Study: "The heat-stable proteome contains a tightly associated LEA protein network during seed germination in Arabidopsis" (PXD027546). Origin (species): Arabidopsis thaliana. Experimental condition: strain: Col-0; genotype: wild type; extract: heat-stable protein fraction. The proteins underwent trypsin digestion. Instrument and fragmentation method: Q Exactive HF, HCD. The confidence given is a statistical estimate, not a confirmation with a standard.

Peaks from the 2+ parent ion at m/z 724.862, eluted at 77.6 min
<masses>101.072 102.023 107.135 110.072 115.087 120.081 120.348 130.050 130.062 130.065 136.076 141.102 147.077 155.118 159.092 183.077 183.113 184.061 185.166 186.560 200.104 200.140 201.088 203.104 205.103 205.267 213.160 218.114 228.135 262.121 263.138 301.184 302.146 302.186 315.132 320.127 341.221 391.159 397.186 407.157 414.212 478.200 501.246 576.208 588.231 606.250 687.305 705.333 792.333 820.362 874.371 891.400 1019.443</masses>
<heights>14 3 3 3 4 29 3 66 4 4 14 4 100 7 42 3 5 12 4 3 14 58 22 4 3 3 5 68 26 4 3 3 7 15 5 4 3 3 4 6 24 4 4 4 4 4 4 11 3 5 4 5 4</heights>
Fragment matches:
y_1 +Q: 147.077
y_2 +A: 218.114
b_2 +NL: 228.135
b_3 +W: 414.212
b_4 +S: 501.246
b_6 +GF: 705.333
b_7 +D: 820.362
b_8 +A: 891.400
b_9 +Q: 1019.443
y_1-NH3: 130.050
y_2-H2O: 200.104
y_2-NH3: 201.088
b_3-NH3: 397.186
b_8-NH3: 874.371
a_2: 200.140
int(VI-CO): 185.166
int(VI): 213.160
int(DAQ): 315.132
int(GFD): 320.127
int(QVI): 341.221
int(GFDA): 391.159
int(SGFD): 407.157
imm Q: 101.072
imm F: 120.081
imm W: 159.092
ID: NLWSGFDAQVIAQ
Certainty: 99%
Modifications: none; Backbone bonds with an ion: 9 of 12; Stretches of unproven order: N1-L2, G5-F6, V10-I11